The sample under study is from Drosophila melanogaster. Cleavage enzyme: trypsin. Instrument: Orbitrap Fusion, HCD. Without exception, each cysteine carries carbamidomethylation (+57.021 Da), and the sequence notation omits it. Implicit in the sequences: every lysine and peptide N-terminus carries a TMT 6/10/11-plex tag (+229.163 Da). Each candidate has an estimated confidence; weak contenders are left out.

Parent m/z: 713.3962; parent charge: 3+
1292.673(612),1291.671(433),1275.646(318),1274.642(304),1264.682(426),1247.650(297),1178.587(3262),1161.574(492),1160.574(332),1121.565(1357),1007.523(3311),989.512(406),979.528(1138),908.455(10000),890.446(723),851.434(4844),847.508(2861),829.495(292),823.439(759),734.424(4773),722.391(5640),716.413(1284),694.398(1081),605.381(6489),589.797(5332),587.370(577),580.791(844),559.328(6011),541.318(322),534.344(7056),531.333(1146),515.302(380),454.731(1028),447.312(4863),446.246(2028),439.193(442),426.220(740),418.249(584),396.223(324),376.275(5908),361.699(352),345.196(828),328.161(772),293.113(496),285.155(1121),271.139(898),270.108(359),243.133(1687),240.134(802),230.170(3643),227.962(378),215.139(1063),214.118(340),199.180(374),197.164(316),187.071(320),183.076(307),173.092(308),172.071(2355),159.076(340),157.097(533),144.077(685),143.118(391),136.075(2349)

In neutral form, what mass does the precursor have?
First m/z − 1.00728, then × 3: 2137.167 Da.

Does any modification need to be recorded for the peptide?
No reportable modification.

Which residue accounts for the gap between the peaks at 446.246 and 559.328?
The peaks are 113.082 apart, matching leucine or isoleucine (L/I) with residue mass 113.084.

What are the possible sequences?
DTLYEGVNGLLEASAK
ID confidence: confident, 99%

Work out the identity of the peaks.
y1 +K (376.275) | y2 +A (447.312) | y3 +S (534.344) | y4 +A (605.381) | y5 +E (734.424) | y6 +L (847.508) | b1 +D (345.196) | b2 +T (446.246) | b3 +L (559.328) | b4 +Y (722.391) | b5 +E (851.434) | b6 +G (908.455) | b7 +V (1007.523) | b8 +N (1121.565) | b9 +G (1178.587) | b10 +L (1291.671) | y4-H2O (587.370) | y5-H2O (716.413) | y6-H2O (829.495) | b3-H2O (541.318) | b6-H2O (890.446) | b7-H2O (989.512) | b9-H2O (1160.574) | b10-NH3 (1274.642) | a2 (418.249) | a3 (531.333) | a4 (694.398) | a5 (823.439) | a7 (979.528) | internal-NG-CO (144.077) | internal-GV (157.097) | internal-AS (159.076) | internal-NG (172.071) | internal-EG (187.071) | internal-VN (214.118) | internal-TL (215.139) | internal-LE (243.133) | internal-GVN (271.139) | internal-NGL (285.155) | internal-YE (293.113) | internal-GVNG (328.161) | immonium Y (136.075) | intact tag (230.170) | b10-NH3 isotope (1275.646) | b10 isotope (1292.673)

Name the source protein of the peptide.
Large ribosomal subunit protein uL1 (RpL10Ab, Q9VTP4), residues 8 to 23.